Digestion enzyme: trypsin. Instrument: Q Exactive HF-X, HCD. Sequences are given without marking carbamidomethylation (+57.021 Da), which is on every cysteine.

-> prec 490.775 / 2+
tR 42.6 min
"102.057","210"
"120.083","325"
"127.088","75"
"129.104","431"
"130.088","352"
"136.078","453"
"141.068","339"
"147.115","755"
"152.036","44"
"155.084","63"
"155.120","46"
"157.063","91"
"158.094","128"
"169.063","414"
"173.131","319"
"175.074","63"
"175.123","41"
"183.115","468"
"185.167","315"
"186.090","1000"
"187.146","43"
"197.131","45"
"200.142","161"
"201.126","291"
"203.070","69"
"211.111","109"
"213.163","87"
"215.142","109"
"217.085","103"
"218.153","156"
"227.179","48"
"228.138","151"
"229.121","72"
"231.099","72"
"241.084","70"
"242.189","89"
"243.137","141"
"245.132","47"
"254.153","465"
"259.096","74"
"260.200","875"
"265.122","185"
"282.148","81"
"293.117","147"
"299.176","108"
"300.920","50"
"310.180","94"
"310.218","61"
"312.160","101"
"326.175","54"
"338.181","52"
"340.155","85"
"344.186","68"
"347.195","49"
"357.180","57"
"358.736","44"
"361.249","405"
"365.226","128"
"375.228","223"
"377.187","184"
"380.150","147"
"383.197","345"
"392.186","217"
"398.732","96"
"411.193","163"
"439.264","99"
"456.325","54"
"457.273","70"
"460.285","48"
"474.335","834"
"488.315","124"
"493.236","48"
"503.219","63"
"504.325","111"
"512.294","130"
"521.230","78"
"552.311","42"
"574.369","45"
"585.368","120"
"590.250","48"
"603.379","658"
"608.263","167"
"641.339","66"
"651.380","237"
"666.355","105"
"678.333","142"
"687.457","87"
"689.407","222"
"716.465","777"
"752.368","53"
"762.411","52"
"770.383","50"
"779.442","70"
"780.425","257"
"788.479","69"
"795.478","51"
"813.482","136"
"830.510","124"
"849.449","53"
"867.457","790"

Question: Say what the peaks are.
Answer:
mz,ion
102.057,imm E
129.104,y1-18
130.088,y1-17
136.078,imm Y
147.115,y1
173.131,a2
183.115,b2-18
201.126,b2
242.189,y2-18
260.200,y2
312.160,b3-18
375.228,y3
380.150,int. SEY
392.186,int. YLD
488.315,y4
493.236,b4
521.230,int. EYLD
651.380,y5
762.411,y6-18
780.425,y6
849.449,y7-18
867.457,y7

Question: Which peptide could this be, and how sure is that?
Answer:
#1 ISEYLDIK (firm, 99%)

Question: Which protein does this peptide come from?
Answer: GntR family transcriptional regulator (MX635_08015, A0AAW8R972, Carnobacterium divergens), residues 190 to 197 (shared; other genes: 1).

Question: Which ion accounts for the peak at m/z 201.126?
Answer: mz=201.126; ion=b2; description=the first 2 residues (IS), charge 1+